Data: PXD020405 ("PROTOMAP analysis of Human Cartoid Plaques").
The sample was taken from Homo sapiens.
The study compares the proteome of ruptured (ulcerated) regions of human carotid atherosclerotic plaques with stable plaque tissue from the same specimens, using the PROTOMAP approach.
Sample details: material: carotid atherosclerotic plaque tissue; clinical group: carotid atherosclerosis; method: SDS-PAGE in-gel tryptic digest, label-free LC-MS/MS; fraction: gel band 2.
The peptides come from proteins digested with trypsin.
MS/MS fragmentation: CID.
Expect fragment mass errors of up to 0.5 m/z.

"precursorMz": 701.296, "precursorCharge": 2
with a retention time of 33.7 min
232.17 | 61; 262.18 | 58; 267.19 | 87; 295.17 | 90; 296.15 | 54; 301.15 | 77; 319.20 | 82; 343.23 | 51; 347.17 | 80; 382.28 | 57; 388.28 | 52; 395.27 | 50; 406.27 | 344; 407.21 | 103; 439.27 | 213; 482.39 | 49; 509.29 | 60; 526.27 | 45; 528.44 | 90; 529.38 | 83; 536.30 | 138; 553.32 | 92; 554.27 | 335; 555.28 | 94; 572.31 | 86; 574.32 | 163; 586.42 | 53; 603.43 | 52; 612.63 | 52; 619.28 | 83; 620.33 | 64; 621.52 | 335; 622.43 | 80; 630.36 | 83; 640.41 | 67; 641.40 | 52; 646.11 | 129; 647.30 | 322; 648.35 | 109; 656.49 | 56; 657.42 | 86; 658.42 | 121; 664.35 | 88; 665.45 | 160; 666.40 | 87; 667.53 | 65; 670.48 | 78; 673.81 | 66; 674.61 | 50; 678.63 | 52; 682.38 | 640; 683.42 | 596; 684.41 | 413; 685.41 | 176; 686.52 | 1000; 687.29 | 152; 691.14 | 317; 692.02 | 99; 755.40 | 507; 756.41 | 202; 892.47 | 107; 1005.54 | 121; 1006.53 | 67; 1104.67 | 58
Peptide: C[Propionamide]GDYHPEGEAPR (prob. 35%)
Peak identities: b2 232.17, a3 319.20, y3 343.23, b3 347.17, a4 482.39, y9^2+ 528.44, a5 619.28, y6-H2O 640.41, b5 647.30, b5 M+1 648.35, y6 658.42, y7 755.40, y7 M+1 756.41, y8 892.47